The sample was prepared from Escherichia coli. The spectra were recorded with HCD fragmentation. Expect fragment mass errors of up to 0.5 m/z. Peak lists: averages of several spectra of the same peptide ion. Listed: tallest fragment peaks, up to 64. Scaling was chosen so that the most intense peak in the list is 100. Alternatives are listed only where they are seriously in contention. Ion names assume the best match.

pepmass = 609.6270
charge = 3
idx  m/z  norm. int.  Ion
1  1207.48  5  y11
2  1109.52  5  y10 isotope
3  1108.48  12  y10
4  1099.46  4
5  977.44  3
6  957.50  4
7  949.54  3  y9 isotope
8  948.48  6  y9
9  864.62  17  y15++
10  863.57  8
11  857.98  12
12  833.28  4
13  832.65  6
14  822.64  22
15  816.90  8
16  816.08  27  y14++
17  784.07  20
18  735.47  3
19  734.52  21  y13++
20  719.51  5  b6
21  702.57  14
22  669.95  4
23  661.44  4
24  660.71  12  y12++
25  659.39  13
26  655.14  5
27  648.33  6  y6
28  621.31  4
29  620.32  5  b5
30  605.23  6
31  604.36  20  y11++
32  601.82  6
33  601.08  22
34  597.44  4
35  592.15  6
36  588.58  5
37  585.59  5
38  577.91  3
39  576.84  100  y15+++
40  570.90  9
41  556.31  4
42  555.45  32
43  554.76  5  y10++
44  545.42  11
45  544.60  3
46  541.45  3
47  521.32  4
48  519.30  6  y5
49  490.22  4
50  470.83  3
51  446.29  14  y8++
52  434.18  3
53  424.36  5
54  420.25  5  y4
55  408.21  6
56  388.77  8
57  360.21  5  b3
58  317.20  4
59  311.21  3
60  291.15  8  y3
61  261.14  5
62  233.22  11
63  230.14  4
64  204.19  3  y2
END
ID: VPYM[+15.9949]LVC[+57.0215]GDKEVESGK [99%]
Formula: C78H127N19O27S2
Cleavages seen: 13 of 15